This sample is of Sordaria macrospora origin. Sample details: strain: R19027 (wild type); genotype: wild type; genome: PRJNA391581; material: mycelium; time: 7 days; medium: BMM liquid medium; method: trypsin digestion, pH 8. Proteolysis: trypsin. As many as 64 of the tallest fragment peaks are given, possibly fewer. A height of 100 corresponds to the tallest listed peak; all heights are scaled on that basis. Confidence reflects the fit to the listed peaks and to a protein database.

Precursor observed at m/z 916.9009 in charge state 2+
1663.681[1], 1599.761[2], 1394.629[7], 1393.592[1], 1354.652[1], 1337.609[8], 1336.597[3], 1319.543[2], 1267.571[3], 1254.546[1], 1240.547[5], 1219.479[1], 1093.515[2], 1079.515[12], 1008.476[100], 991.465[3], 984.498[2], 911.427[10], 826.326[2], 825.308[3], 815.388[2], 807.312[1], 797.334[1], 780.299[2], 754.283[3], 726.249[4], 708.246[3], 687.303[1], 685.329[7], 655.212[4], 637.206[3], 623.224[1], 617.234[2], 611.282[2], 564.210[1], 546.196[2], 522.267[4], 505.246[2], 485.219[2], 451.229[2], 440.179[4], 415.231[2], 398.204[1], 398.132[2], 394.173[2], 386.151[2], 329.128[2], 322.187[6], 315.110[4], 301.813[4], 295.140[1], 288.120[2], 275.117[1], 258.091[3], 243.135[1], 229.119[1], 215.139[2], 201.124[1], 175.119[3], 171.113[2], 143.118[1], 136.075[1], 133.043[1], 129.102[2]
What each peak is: 1008.476 = y8 | 1079.515 = y9 | 911.427 = y7 | 685.329 = y5 | 322.187 = y2 | 522.267 = y4 | 315.110 = int GPC[+57.0215] | 440.179 = b5 | 754.283 = b8 | 258.091 = int PC[+57.0215] | 175.119 = y1 | 1336.597 = y11 | 329.128 = int PC[+57.0215]A | 171.113 = b2 | 386.151 = int GPC[+57.0215]A | 451.229 = y3 | 143.118 = a2 | 807.312 = b9-H2O | 133.043 = imm(C(cam)) | 136.075 = imm(Y)
Ranking:
* VAN[-17.0265]GDGPC[+57.0215]APPEYAEFR 70%